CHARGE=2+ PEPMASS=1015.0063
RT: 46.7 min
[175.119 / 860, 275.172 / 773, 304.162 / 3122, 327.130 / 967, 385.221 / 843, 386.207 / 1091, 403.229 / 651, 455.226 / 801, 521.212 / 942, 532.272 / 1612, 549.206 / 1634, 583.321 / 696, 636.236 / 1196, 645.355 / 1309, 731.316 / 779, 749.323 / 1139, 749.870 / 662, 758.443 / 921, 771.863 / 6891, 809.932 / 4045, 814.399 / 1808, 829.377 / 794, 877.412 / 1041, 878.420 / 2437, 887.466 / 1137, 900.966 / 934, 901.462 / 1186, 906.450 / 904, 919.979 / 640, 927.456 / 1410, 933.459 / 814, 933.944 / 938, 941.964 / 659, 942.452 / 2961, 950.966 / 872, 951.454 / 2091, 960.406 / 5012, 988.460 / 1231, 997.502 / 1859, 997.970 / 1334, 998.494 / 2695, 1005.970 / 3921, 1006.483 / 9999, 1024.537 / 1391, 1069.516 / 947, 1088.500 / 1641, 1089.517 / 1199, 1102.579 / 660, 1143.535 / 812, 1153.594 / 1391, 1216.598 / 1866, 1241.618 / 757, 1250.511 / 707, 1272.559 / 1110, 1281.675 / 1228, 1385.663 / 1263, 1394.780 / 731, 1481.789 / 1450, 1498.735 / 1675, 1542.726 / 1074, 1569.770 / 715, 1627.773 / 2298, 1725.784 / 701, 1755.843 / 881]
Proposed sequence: LDELRGQDEGKAQELEAK
Certainty: highly likely
Chemical formula: C84H141N25O33
Monoisotopic mass: 2028.0124 Da
Explained intensity: 9%
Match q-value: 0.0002
From protein: Surfeit locus protein 6 (SURF6, O75683)
Order taken from the database: L1-D2, E3-D8, E9-K11, A12-E14, L15-E16
Assigned peaks:
mz,ion
900.966,y16²⁺
901.462,y16²⁺ 13C
906.450,b16²⁺
927.456,b8
933.459,b17-NH3²⁺
941.964,b17²⁺
1102.579,y10
1241.618,b11
1385.663,y13-NH3
1569.770,b14

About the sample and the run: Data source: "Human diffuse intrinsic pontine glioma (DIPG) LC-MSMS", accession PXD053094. The sample was sourced from Homo sapiens. Recorded for this sample: material: anti-Flag immunoprecipitate from whole-cell lysate; extract: Flag affinity pull-down, SDS-PAGE gel bands. Proteolysis: trypsin. Fragmentation: HCD; instrument: Q Exactive HF.